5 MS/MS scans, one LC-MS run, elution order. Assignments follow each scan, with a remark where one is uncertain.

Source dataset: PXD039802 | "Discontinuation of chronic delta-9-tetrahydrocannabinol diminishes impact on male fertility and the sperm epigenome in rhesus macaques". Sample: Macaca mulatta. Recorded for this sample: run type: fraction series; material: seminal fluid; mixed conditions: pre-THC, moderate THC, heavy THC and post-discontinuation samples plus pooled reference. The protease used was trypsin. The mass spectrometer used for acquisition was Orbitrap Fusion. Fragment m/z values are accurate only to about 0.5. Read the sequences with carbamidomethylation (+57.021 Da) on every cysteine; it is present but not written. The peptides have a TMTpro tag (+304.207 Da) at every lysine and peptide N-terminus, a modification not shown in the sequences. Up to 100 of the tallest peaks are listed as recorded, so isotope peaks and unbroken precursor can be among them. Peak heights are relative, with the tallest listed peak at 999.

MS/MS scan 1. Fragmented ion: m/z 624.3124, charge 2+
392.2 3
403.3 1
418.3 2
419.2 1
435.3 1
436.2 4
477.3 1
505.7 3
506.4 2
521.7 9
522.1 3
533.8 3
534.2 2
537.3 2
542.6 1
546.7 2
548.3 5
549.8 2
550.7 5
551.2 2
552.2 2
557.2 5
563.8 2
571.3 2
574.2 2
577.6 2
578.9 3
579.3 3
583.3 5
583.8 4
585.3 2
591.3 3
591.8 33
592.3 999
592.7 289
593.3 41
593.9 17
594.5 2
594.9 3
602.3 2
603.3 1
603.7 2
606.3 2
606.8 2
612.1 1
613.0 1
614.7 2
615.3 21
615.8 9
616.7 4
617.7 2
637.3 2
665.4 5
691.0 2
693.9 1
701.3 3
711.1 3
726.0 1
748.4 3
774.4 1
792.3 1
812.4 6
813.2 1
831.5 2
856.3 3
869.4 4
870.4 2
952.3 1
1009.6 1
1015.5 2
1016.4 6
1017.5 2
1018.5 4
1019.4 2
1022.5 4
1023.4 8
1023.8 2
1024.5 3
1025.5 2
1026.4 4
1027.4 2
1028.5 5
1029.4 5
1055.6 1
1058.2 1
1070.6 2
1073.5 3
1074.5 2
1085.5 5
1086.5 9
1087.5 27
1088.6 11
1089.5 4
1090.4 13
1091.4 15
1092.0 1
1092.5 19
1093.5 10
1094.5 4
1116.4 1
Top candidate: SCLM[Oxidation]GFGR, probability 60%; or another sequence or form, probability 40%
Assigned peaks: 615.3 = p-H2O++

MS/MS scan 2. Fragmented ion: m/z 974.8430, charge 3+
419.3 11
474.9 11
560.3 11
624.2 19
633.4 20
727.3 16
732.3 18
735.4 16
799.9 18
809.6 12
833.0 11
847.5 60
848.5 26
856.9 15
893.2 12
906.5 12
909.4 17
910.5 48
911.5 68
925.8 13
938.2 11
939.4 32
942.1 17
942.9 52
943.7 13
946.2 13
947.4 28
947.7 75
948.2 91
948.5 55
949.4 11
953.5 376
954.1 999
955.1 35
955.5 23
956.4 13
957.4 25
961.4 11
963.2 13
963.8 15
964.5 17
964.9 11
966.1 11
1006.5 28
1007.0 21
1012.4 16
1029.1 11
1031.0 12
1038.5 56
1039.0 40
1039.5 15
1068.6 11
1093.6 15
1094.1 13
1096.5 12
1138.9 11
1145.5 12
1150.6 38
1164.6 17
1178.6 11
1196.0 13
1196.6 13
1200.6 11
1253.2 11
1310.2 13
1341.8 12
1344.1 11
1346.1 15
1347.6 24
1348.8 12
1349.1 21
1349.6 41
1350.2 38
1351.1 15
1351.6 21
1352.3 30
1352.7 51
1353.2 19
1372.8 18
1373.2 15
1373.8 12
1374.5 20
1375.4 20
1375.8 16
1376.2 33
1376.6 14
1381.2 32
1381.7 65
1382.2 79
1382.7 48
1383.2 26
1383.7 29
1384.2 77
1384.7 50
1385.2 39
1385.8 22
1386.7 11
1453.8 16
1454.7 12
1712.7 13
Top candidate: NLTVDTYVNENGEKITNM[Oxidation]SR, probability 90%
Assigned peaks: 1038.5 = y15++, 633.4 = b3+, 847.5 = b5+, 948.2 = b6+, 848.5 = b5+ 13C

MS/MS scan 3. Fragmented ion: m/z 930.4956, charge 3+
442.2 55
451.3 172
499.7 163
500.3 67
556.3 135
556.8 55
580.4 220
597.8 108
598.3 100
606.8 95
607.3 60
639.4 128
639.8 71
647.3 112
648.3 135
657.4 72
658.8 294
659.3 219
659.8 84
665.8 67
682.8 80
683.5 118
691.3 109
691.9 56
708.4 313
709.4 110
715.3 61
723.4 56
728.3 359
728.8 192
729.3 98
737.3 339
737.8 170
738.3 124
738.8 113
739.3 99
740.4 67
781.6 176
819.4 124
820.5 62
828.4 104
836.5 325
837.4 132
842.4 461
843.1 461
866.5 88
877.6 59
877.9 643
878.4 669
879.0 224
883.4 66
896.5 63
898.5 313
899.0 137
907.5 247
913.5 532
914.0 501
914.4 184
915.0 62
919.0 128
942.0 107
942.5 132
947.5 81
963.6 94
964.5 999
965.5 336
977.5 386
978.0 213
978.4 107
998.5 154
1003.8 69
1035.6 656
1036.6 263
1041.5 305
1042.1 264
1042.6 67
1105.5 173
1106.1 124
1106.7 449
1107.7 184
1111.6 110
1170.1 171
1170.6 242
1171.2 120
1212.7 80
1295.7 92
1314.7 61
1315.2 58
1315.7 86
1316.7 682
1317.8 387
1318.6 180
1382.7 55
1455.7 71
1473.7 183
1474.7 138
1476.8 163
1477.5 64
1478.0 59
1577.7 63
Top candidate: VAGDHVDLTTCPLAAGAQQEK, probability 99%
Assigned peaks: 451.3 = y1+, 580.4 = y2+, 708.4 = y3+, 836.5 = y4+, 907.5 = y5+, 964.5 = y6+, 1035.6 = y7+, 1106.7 = y8+, 1316.7 = y10+, 658.8 = y10++, 1476.8 = y11+, 1577.7 = y12+, 896.5 = y14++, 1003.8 = y16++, 647.3 = b4+, 883.4 = b6+, 442.2 = b6++, 998.5 = b7+, 499.7 = b7++, 1111.6 = b8+, 556.3 = b8++, 1212.7 = b9+, 606.8 = b9++, 657.4 = b10++, 1473.7 = b11+, 737.3 = b11++, 842.4 = b13++, 878.4 = b14++, 913.5 = b15++, 942.5 = b16++, 977.5 = b17++, 1041.5 = b18++, 1105.5 = b19++, 1170.1 = b20++, 947.5 = y6-NH3+, 1295.7 = b10-H2O+, 648.3 = b10-H2O++, 1455.7 = b11-H2O+, 709.4 = y3+ 13C, 837.4 = y4+ 13C, 965.5 = y6+ 13C, 1036.6 = y7+ 13C, 1107.7 = y8+ 13C, 1317.8 = y10+ 13C, 1474.7 = b11+ 13C

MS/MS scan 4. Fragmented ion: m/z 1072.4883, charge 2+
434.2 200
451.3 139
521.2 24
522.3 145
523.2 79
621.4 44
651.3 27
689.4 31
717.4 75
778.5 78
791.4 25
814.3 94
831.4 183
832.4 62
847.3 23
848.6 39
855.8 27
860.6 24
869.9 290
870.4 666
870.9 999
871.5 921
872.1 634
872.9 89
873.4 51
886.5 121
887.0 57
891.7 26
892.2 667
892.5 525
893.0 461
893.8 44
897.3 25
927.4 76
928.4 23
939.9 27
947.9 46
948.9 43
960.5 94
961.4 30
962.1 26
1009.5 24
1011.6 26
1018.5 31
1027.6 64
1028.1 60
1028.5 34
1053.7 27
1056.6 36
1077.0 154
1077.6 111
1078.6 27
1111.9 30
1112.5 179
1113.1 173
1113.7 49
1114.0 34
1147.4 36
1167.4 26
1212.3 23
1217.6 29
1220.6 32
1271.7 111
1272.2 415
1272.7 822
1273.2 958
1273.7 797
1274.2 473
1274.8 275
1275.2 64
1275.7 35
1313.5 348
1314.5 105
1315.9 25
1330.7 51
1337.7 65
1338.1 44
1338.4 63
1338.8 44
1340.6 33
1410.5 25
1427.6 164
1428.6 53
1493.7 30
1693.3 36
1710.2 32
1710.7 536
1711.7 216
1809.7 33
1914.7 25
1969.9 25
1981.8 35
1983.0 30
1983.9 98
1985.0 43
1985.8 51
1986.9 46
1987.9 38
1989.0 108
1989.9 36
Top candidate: EPWNPCELYQGMCR, probability 90%
Protein's organism: Macaca mulatta
Assigned peaks: 523.2 = y4+, 651.3 = y5+, 814.3 = y6+, 927.4 = y7+, 1056.6 = y8+, 1313.5 = y10+, 1427.6 = y11+, 1710.7 = y13+, 434.2 = b1+, 717.4 = b3+, 831.4 = b4+, 928.4 = b5+, 1217.6 = b7+, 1330.7 = b8+, 1493.7 = b9+, 1809.7 = b12+, 1969.9 = b13+, 1410.5 = y11-NH3+, 689.4 = a3+, 832.4 = b4+ 13C, 1314.5 = y10+ 13C, 1428.6 = y11+ 13C, 1711.7 = y13+ 13C

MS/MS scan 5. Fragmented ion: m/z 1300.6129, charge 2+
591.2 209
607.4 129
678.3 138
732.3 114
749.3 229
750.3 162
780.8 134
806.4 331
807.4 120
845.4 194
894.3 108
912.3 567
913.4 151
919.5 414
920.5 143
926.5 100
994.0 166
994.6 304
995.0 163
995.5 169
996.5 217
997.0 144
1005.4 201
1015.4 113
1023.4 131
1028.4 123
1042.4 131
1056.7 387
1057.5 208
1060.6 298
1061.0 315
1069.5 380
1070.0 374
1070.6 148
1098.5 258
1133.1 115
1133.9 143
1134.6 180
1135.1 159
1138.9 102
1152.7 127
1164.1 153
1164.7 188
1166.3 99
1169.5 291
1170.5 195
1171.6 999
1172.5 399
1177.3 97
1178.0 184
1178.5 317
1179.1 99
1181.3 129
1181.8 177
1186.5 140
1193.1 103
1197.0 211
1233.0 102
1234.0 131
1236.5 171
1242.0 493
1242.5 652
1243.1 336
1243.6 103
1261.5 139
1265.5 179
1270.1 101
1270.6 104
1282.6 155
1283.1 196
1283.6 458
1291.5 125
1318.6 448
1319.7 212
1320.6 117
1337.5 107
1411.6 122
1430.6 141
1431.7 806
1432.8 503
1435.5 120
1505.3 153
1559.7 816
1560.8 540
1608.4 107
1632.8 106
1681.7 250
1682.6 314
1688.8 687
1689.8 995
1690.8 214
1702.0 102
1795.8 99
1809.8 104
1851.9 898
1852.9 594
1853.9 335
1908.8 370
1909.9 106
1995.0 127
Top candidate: AACAQLHDFLQEYGTQGCQV, probability 99%
Assigned peaks: 591.2 = y5+, 749.3 = y7+, 912.3 = y8+, 1169.5 = y10+, 1282.6 = y11+, 1681.7 = y14+, 607.4 = b3+, 678.3 = b4+, 806.4 = b5+, 919.5 = b6+, 1056.7 = b7+, 1171.6 = b8+, 1318.6 = b9+, 1431.7 = b10+, 1559.7 = b11+, 1688.8 = b12+, 1851.9 = b13+, 1908.8 = b14+, 1069.5 = b16++, 1242.0 = b19++, 732.3 = y7-NH3+, 1023.4 = y9-H2O+, 1265.5 = y11-NH3+, 1291.5 = p-H2O++, 807.4 = b5+ 13C, 913.4 = y8+ 13C, 920.5 = b6+ 13C, 1057.5 = b7+ 13C, 1170.5 = y10+ 13C, 1172.5 = b8+ 13C, 1319.7 = b9+ 13C, 1432.8 = b10+ 13C, 1560.8 = b11+ 13C, 1682.6 = y14+ 13C, 1852.9 = b13+ 13C, 1909.9 = b14+ 13C